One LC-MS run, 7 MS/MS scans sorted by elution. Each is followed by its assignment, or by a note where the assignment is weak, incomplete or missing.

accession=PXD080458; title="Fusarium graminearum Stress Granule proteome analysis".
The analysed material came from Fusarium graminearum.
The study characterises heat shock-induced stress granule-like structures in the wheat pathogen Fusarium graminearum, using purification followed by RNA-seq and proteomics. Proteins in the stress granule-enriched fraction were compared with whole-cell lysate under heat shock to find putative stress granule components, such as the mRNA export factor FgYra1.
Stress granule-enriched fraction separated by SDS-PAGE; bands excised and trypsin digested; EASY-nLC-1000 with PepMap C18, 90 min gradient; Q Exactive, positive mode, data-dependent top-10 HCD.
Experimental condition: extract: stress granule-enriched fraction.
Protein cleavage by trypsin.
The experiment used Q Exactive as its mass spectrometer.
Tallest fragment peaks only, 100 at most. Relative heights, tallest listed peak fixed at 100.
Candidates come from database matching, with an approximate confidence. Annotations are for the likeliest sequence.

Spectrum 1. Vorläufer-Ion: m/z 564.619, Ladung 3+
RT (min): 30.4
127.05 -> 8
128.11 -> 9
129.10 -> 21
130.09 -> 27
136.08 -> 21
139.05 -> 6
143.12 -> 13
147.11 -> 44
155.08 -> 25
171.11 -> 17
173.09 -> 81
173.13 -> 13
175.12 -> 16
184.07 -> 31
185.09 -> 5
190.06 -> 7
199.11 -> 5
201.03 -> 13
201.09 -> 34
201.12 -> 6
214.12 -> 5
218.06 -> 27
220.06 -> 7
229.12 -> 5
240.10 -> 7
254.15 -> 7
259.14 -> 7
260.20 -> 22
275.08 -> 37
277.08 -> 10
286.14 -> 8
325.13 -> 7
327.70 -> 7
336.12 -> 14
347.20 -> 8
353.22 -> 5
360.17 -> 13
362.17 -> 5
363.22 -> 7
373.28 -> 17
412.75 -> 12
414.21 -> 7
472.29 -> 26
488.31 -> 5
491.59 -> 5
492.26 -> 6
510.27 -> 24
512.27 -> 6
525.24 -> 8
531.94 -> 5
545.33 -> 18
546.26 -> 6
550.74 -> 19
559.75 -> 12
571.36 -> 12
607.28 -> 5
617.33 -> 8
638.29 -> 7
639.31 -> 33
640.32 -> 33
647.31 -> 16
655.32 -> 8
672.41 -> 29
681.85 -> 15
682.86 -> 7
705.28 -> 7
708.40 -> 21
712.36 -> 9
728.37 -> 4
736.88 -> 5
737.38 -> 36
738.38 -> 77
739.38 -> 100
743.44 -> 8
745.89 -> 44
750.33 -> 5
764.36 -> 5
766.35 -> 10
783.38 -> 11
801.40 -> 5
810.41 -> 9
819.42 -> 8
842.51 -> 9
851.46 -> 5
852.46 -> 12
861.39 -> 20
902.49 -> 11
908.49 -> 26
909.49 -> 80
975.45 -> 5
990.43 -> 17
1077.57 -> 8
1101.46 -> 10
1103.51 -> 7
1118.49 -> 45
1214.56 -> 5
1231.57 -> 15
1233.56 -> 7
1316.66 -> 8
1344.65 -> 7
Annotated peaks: a2 173.09 | y1 147.11 | y13²⁺ 745.89 | y13-NH3²⁺ 737.38 | b2 201.09 | y1-NH3 130.09 | y2 260.20 | y1-H2O 129.10 | y6 708.40 | immonium Y 136.08 | y5 545.33 | y3 373.28 | y12²⁺ 681.85 | internal YGD 336.12 | y14²⁺ 810.41 | internal GDL 286.14 | y10 1077.57 | y11²⁺ 617.33 | y7-NH3 819.42 | internal QER 414.21 | y14-H2O²⁺ 801.40 | y13-H2O²⁺ 736.88 | y4 488.31 | b14-NH3²⁺ 764.36
Leading candidate: AEQERPGSQYGDLIK isolated at M+1, 99%

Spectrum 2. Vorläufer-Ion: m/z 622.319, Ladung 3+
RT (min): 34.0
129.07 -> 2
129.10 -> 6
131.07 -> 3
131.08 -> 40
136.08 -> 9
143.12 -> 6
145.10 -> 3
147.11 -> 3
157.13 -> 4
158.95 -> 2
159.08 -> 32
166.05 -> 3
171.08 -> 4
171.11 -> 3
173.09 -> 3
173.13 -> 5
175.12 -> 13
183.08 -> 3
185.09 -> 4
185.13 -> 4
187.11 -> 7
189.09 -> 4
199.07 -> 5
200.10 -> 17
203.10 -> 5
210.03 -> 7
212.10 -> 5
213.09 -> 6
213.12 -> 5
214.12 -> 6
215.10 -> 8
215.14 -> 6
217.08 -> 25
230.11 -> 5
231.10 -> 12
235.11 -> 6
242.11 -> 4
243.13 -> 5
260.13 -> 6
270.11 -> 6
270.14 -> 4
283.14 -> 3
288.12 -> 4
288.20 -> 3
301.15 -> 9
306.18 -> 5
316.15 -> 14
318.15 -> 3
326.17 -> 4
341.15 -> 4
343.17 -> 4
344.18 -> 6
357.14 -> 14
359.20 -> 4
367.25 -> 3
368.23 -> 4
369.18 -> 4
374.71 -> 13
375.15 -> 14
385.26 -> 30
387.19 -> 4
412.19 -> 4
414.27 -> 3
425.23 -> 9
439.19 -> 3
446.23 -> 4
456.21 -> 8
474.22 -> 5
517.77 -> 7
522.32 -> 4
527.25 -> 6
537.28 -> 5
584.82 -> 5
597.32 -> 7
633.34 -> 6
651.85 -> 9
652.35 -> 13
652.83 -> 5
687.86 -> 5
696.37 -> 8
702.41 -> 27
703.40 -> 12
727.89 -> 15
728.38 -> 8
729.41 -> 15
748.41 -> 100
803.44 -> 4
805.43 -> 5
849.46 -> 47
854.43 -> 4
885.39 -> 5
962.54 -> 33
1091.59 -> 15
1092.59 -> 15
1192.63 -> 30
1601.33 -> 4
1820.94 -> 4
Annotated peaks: y6 748.41 | y7 849.46 | a2 131.08 | y8 962.54 | b2 159.08 | y10 1192.63 | y3 385.26 | internal TD 217.08 | internal AQ 200.10 | y9+i 1092.59 | y9 1091.59 | internal TDV 316.15 | b4 375.15 | b4-H2O 357.14 | y1 175.12 | y6²⁺ 374.71 | y11-NH3²⁺ 652.35 | internal TE 231.10 | y11-H2O²⁺ 651.85 | internal AQT 301.15 | y7²⁺ 425.23 | b5-H2O 456.21 | internal DV 215.10 | y12²⁺ 696.37 | internal DV-CO 187.11 | internal LT 215.14 | y5-H2O 633.34 | b3 260.13 | internal TEL 344.18 | b6-H2O 527.25 | internal VA-CO 143.12 | internal ATD-H2O 270.11 | internal TE-H2O 213.09 | b9-H2O 885.39 | internal QT 230.11 | y12-NH3²⁺ 687.86 | b5 474.22 | internal TE-CO 203.10 | internal EL 243.13 | internal QT-H2O 212.10 | internal TD-H2O 199.07 | internal ATDV 387.19 | b3-H2O 242.11 | internal TD-CO 189.09 | y3-NH3 368.23 | y4 522.32 | internal ATD 288.12 | internal TEL-H2O 326.17 | y3-H2O 367.25 | internal AQT-H2O 283.14 | internal VA 171.11 | y2 288.20 | internal AT-CO 145.10 | internal AT 173.09
Leading candidate: SATDVAQTELTPT[Formyl]HPIR, 90%

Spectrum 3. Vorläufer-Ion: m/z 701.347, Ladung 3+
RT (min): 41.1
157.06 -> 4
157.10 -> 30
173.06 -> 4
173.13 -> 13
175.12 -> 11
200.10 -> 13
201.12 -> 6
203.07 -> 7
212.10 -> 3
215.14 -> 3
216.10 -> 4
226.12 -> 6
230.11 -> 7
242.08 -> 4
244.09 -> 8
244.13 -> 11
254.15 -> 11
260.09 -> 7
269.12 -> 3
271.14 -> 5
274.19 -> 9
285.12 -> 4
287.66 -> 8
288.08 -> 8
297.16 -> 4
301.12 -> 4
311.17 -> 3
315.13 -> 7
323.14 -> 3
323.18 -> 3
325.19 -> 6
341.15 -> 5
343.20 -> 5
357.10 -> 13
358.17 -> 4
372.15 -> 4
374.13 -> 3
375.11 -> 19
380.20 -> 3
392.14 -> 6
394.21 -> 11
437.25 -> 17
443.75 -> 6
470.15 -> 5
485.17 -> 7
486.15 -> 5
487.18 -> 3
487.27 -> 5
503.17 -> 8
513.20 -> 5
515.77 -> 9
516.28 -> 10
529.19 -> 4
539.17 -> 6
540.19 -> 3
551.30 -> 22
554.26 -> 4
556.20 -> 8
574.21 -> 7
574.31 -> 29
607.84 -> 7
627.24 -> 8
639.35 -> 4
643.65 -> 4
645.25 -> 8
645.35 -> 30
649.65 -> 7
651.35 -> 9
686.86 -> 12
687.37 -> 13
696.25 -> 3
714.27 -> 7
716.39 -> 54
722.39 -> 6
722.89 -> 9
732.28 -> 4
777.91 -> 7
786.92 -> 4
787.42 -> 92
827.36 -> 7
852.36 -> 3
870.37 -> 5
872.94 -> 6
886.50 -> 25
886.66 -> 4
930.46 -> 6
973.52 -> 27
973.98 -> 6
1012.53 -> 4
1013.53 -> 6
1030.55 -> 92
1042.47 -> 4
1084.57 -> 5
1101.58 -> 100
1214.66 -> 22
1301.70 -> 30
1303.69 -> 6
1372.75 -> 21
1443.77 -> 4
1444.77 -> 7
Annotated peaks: y11 1101.58 | y7 787.42 | y10 1030.55 | y6 716.39 | b2 157.10 | y5 645.35 | y13 1301.70 | y4 574.31 | y9 973.52 | y8 886.50 | y11²⁺ 551.30 | y12 1214.66 | y14 1372.75 | y3 437.25 | internal SI-CO 173.13 | y7²⁺ 394.21 | y1 175.12 | b3 244.13 | y10²⁺+i 516.28 | y13²⁺ 651.35 | y15²⁺+i 722.89 | y10²⁺ 515.77 | y2 274.19 | y4²⁺ 287.66 | y16-H2O²⁺ 777.91 | y12²⁺ 607.84 | internal AAS 230.11 | y8²⁺ 443.75 | y15²⁺ 722.39 | b3-H2O 226.12 | y18²⁺ 872.94 | internal SI 201.12 | y10-NH3 1013.53 | y11-NH3 1084.57 | b10-H2O 870.37 | y9²⁺ 487.27 | b6-NH3 513.20 | internal AASI 343.20 | b4-NH3 341.15 | internal GD 173.06 | y16²⁺ 786.92 | b4 358.17 | y10-H2O 1012.53 | internal AGS 216.10 | y15 1443.77 | internal AAS-H2O 212.10 | internal SNGD 374.13 | y5²⁺ 323.18
Leading candidate: GVSNGDQ[Deamidated]AASIAGSVAAAHYVR, 55% or GVSN[Deamidated]GDQAASIAGSVAAAHYVR, 35%

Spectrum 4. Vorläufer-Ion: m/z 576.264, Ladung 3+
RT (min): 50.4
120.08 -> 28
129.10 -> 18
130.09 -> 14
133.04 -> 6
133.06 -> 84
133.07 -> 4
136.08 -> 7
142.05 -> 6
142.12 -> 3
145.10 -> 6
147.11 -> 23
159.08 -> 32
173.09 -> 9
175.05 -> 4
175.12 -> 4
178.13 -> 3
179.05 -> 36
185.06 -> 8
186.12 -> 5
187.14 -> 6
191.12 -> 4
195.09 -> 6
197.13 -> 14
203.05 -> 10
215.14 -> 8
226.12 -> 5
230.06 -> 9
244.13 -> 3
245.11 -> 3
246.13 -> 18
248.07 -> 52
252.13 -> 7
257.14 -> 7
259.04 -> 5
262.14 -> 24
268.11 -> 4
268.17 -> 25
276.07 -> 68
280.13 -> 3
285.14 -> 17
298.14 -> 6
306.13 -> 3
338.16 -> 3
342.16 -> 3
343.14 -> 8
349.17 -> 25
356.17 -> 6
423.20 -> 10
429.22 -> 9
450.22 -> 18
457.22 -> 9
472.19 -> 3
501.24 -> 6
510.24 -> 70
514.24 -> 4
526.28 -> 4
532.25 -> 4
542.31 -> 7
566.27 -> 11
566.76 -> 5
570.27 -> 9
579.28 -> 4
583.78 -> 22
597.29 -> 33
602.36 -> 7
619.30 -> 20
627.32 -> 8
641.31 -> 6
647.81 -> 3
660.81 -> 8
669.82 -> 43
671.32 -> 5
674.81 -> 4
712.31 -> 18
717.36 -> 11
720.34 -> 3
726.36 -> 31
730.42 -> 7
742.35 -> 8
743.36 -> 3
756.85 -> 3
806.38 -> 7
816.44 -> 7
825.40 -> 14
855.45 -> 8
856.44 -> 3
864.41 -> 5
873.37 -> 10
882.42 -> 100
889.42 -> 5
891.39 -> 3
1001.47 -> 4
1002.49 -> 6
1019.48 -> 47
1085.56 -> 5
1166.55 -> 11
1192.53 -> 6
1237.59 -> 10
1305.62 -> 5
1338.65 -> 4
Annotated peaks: y8 882.42 | y9²⁺ 510.24 | b2 276.07 | a2 248.07 | y9 1019.48 | y12²⁺ 669.82 | y5 597.29 | y13²⁺ 726.36 | immonium F 120.08 | y3 349.17 | y2 262.14 | y1 147.11 | y10²⁺ 583.78 | y11²⁺ 619.30 | y6 712.31 | y4 450.22 | y1-H2O 129.10 | internal FH 285.14 | y7 825.40 | internal LT-H2O 197.13 | y1-NH3 130.09 | y10 1166.55 | y13-H2O²⁺ 717.36 | y11 1237.59 | internal HGLD 423.20 | internal TAFH 457.22 | internal TA 173.09 | internal LT 215.14 | y12-H2O²⁺ 660.81 | y14²⁺ 806.38 | internal FH-CO 257.14 | internal AFH 356.17 | internal TA-CO 145.10 | immonium C(cam) 133.04 | internal HG 195.09 | y9-H2O²⁺ 501.24 | internal LT-CO 187.14 | b2-NH3 259.04 | y8-H2O 864.41 | y5-H2O 579.28 | y12 1338.65 | y9-H2O 1001.47 | internal FHG 342.16 | b4-H2O 472.19 | y2-NH3 245.11 | y2-H2O 244.13
Leading candidate: N[Deamidated]C[Carbamidomethyl]LTAFHGLDFTSDK, 90%

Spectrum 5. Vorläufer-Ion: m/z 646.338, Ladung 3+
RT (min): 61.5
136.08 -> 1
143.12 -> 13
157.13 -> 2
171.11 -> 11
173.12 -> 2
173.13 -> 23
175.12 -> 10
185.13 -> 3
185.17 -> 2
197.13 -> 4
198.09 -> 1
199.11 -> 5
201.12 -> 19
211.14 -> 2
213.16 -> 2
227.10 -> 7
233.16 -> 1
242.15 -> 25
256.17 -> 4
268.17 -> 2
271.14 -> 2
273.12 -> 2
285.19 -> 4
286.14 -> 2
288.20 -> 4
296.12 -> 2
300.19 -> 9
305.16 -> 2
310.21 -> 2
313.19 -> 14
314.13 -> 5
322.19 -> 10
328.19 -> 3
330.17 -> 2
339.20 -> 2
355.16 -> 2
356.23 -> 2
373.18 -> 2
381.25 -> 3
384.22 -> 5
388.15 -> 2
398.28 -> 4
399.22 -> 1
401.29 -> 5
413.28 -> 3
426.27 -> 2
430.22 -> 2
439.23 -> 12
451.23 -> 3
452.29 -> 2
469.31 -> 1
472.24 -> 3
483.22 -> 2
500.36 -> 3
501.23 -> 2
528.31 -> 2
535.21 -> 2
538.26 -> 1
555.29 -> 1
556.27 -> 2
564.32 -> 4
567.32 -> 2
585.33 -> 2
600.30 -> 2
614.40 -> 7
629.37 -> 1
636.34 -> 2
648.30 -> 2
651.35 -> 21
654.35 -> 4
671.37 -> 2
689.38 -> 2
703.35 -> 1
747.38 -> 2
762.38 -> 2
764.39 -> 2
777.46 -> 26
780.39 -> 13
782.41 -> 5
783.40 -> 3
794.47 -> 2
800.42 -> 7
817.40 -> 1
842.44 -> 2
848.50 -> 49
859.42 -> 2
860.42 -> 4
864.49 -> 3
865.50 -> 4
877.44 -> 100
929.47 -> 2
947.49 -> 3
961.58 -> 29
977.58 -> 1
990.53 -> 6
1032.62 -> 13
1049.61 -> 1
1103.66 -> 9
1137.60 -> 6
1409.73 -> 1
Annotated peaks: y7 877.44 | a2 173.13 | y5 651.35 | b2 201.12 | y6 780.39 | y7²⁺ 439.23 | y1 175.12 | y2 322.19 | b3 300.19 | internal PE 227.10 | b8 800.42 | y9 1137.60 | y8 990.53 | internal PE-CO 199.11 | internal PES 314.13 | b8-H2O 782.41 | y7-NH3 860.42 | b7-H2O 654.35 | y4 564.32 | y3 451.23 | b9 947.49 | internal VLN[Deamidated] 328.19 | b4 413.28 | internal VL-CO 185.17 | b6-H2O 567.32 | y2-NH3 305.16 | internal LP 211.14 | y7-H2O²⁺ 430.22 | b9-H2O 929.47 | b5 528.31 | internal LN[Deamidated]G 286.14 | internal ESL 330.17 | y6-H2O 762.38 | internal VL 213.16 | internal PES-H2O 296.12 | b6 585.33 | internal LN[Deamidated]GS 373.18 | internal GSQ 273.12 | internal N[Deamidated]GSQ 388.15
Leading candidate: TVVLN[Deamidated]GSQFLPESLEFR, 99%

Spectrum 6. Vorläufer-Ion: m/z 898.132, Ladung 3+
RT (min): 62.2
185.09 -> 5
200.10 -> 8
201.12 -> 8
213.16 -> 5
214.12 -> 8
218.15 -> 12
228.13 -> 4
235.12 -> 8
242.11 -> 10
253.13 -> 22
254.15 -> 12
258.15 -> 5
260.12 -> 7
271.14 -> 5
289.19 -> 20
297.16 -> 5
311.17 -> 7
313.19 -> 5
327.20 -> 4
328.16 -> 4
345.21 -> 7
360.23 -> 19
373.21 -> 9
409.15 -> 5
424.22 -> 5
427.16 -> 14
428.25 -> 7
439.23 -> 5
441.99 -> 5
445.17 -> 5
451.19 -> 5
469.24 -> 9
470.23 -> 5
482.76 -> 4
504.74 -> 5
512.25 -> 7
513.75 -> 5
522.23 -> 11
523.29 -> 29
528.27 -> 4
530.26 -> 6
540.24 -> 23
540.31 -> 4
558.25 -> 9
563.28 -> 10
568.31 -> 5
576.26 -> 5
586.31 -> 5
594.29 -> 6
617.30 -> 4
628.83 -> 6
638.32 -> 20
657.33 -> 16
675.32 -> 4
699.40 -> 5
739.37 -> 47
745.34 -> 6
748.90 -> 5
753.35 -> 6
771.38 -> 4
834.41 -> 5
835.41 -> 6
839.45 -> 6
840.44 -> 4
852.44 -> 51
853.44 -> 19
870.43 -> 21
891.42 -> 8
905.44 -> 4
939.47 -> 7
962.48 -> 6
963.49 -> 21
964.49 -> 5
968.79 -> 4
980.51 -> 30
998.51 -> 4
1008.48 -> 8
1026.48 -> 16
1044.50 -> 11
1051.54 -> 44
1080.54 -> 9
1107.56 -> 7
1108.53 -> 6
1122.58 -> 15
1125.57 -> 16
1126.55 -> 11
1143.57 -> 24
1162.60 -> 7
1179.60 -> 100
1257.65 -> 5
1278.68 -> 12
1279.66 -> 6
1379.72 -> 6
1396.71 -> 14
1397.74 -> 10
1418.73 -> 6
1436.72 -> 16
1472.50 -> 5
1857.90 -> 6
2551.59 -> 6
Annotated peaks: y12 1179.60 | y8 852.44 | y7 739.37 | y10 1051.54 | y9 980.51 | y5 523.29 | b13 1143.57 | b7-H2O 540.24 | b10 870.43 | y6 638.32 | y3 289.19 | y4 360.23 | b12-H2O 1026.48 | b8 657.33 | b13-H2O 1125.57 | y11 1122.58 | b16-H2O 1396.71 | b6-H2O 427.16 | y2 218.15 | y13 1278.68 | b13-NH3 1126.55 | b12 1044.50 | b7 558.25 | internal VSSV 373.21 | internal AQ 200.10 | y2-NH3 201.12 | internal VN 214.12 | internal TIVN 428.25 | b11-H2O 939.47 | y14 1379.72 | b9-H2O 753.35 | a7 530.26 | y15-H2O 1418.73 | internal TDYA 451.19 | internal VNV 313.19 | b6 445.17 | internal IV 213.16 | internal AAQ 271.14 | internal GTV 258.15 | internal VGA 228.13 | internal IVN 327.20 | internal GAAQ 328.16
Leading candidate: GGN[Deamidated]GGTIVNVSSVIGTVGAAQLTDYAAAK, 90%

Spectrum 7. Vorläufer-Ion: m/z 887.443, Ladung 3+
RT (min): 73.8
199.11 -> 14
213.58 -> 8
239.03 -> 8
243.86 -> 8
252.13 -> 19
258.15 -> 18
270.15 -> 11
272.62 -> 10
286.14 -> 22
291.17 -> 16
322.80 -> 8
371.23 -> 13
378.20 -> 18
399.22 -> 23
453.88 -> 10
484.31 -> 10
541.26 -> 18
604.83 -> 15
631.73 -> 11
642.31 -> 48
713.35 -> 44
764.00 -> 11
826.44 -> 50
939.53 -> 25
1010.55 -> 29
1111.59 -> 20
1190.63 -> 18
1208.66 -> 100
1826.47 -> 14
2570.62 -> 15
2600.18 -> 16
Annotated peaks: y12 1208.66 | y8 826.44 | y6 642.31 | y7 713.35 | y10 1010.55 | y9 939.53 | b4 399.22 | b3 286.14 | y11 1111.59 | internal PTA-H2O 252.13 | y5 541.26 | y12-H2O 1190.63 | y4 378.20 | a3 258.15 | y3 291.17 | y12²⁺ 604.83 | internal TP 199.11 | a4 371.23 | internal PTA 270.15
Leading candidate: N[Deamidated]GLILTM[Oxidation]GSFGGWTPTALLATYSGSK, 90%